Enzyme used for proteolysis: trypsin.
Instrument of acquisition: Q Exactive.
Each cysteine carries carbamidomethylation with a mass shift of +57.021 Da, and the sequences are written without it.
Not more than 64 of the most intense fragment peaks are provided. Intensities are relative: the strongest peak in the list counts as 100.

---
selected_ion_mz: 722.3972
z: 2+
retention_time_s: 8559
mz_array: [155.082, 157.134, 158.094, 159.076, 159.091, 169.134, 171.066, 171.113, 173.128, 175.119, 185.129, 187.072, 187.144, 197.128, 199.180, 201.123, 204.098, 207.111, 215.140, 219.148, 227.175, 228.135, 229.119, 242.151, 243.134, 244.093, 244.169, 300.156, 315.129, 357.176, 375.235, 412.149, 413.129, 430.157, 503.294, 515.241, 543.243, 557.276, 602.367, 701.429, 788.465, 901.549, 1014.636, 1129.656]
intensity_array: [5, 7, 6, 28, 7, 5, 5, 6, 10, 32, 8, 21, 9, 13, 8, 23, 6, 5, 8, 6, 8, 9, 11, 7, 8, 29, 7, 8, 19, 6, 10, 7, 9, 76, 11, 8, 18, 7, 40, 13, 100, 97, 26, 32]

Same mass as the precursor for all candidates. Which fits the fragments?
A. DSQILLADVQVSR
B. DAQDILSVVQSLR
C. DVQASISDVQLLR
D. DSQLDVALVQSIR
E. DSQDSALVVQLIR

Option B. Per candidate, the matched b and y ions number 1 for A, 13 for B, 1 for C, 4 for D and 1 for E.

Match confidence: 0.99
What each peak is:
* 158.094 = y1-NH3
* 159.076 = a2
* 173.128 = internal LS-CO
* 175.119 = y1
* 187.072 = b2
* 199.180 = internal IL-CO
* 201.123 = internal LS
* 227.175 = internal IL
* 228.135 = internal VQ
* 229.119 = internal DI
* 244.093 = internal QD
* 315.129 = b3
* 357.176 = internal QDI
* 375.235 = y3
* 412.149 = b4-H2O
* 413.129 = b4-NH3
* 430.157 = b4
* 503.294 = y4
* 543.243 = b5
* 602.367 = y5
* 701.429 = y6
* 788.465 = y7
* 901.549 = y8
* 1014.636 = y9
* 1129.656 = y10